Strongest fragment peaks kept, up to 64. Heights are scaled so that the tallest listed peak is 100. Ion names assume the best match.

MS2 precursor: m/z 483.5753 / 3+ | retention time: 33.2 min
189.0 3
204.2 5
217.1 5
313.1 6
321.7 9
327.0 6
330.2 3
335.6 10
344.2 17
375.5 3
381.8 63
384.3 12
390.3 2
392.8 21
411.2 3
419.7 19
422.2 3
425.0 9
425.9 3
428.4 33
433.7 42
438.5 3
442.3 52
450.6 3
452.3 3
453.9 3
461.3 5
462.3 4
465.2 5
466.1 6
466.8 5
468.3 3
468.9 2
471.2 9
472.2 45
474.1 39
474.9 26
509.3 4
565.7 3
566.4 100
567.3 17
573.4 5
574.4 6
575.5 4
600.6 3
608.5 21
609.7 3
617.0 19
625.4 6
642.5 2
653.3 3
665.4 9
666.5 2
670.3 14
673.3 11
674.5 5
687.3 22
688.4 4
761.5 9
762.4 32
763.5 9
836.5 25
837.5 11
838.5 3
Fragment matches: a(2) = 189.0 | b(2) = 217.1 | b(6)^2 = 344.2 | y(8)^2 = 381.8 | b(7)^2 = 392.8 | y(4) = 422.2 | b(8)^2 = 442.3 | b(9)^2 = 471.2 | y(5) = 509.3 | y(6) = 566.4 | y(6) 13C = 567.3 | b(5) = 573.4 | y(12)^2 = 617.0 | y(7) = 665.4 | y(7) 13C = 666.5 | b(6)-NH3 = 670.3 | b(6) = 687.3 | b(6) 13C = 688.4 | y(8) = 762.4 | y(8) 13C = 763.5
Best hit: SEKNNNPVGSGAFK
Confidence: very strong
Chemical formula: C61H97N19O22
Precursor error: -1.0 ppm
Intensity explained: 49%
Backbone bonds with an ion: 7 of 13
Measured neutral mass: 1447.704 Da

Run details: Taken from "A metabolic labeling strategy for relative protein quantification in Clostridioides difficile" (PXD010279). organism=Clostridioides difficile 630. Recorded for this sample: strain: 630Δerm; material: cells; extract: cytosolic protein fraction; medium: brain heart infusion (BHI) complex medium; time: late exponential phase; internal standard: 15N-labelled cells grown on 15N-CDCM. Cleavage enzyme: trypsin. Fragmentation: CID; instrument: LTQ Orbitrap Velos. Fragment tolerance: 0.5 m/z.